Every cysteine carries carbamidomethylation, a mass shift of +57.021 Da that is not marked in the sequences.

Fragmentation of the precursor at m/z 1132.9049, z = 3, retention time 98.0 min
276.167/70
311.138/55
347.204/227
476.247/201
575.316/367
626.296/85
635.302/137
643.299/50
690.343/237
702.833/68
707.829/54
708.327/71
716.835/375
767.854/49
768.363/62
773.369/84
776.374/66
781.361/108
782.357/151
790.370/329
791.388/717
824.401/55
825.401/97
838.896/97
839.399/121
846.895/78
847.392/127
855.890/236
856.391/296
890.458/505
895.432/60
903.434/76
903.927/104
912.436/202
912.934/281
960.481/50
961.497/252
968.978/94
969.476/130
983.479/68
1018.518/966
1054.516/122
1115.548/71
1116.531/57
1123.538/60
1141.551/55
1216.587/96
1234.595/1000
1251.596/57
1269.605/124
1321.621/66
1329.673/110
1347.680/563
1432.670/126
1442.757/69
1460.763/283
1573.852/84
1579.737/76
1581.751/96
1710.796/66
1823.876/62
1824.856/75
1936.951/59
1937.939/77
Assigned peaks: 276.167 (y2); 347.204 (y3); 476.247 (y4); 575.316 (y5); 690.343 (y6); 791.388 (y7); 890.458 (y8); 961.497 (y9); 1018.518 (y10); 1234.595 (y12); 1347.680 (y13); 1460.763 (y14); 1573.852 (y15); 825.401 (b8); 983.479 (b10); 1054.516 (b11); 1141.551 (b12); 1269.605 (b13); 635.302 (b13²⁺); 1432.670 (b14); 716.835 (b14²⁺); 1579.737 (b15); 790.370 (b15²⁺); 1710.796 (b16); 855.890 (b16²⁺); 1823.876 (b17); 912.436 (b17²⁺); 1936.951 (b18); 968.978 (b18²⁺); 773.369 (y7-H2O); 1115.548 (y11-H2O); 1116.531 (y11-NH3); 1216.587 (y12-H2O); 1329.673 (y13-H2O); 1442.757 (y14-H2O); 1123.538 (b12-H2O); 1251.596 (b13-H2O); 626.296 (b13-H2O²⁺); 707.829 (b14-H2O²⁺); 708.327 (b14-NH3²⁺); 781.361 (b15-H2O²⁺); 846.895 (b16-H2O²⁺); 903.434 (b17-H2O²⁺); 903.927 (b17-NH3²⁺); 311.138 (int YF); 847.392 (b16-H2O²⁺ isotope); 856.391 (b16²⁺ isotope); 912.934 (b17²⁺ isotope); 969.476 (b18²⁺ isotope); 1937.939 (b18 isotope)
Shortlist:
* FAAQAAHQGTASQYFMLLLLTDGAVTDVEATR (prob. 99%)
Modifications: none
Share of listed intensity explained: 90%
Backbone bonds with an ion: 21 of 31
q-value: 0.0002
Protein match: Copine-1 (CPNE1, Q99829)
Location: 401-432
Order taken from the database: F1-Q8, G9-T10, T21-D22, T31-R32

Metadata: Taxon: Homo sapiens. The sample: treatment: vehicle (DMSO); time: 7 h; method: label-free. Proteolytic enzyme: trypsin. Which fragmentation method? HCD.